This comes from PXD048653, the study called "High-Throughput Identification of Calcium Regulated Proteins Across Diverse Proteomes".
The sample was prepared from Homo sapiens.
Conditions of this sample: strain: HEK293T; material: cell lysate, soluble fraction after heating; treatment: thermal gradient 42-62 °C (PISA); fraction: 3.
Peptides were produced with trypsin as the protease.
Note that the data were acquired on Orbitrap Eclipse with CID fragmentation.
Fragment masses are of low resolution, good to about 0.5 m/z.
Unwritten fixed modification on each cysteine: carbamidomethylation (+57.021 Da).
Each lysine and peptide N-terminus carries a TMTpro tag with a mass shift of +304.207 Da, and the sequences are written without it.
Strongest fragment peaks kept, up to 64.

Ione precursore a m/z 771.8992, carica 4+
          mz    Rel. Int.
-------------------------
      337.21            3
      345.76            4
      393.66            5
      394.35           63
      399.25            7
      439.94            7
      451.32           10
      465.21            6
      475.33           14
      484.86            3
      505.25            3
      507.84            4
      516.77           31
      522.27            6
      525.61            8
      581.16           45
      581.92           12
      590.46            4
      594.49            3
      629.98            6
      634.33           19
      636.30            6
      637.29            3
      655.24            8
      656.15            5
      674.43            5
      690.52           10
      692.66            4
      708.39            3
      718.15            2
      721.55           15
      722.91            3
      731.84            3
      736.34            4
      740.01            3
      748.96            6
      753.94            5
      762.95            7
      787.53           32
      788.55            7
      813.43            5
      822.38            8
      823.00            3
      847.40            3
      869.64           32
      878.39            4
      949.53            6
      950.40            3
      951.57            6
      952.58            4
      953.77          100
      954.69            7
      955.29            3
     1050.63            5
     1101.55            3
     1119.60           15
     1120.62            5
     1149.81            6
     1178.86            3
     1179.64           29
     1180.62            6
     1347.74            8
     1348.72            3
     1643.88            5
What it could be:
1. AEEPM(ox)ATEPAPAGAPGDLGSQPPAAK | 99%
Modifications: oxidation on M5; Elemental formula: C121[13C]14H216N30[15N]4O45S; Explained intensity: 61%; Bonds covered: 12 of 25; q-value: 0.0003
Ions assigned: {"953.77": "y18++", "394.35": "y5++", "869.64": "y16++", "787.53": "y5+", "1179.64": "b8+", "634.33": "b3+", "721.55": "y12++", "475.33": "b6++", "690.52": "y4+", "451.32": "y1+", "1347.74": "b10+", "822.38": "b14++", "788.55": "y5+ isotope", "1180.62": "b8+ isotope", "949.53": "b6+", "522.27": "y2+", "1149.81": "b21++", "1050.63": "b7+", "813.43": "b14-H2O++", "1643.88": "b14+", "878.39": "b5+", "345.76": "y4++", "505.25": "b2+", "950.40": "b6+ isotope", "1348.72": "b10+ isotope"}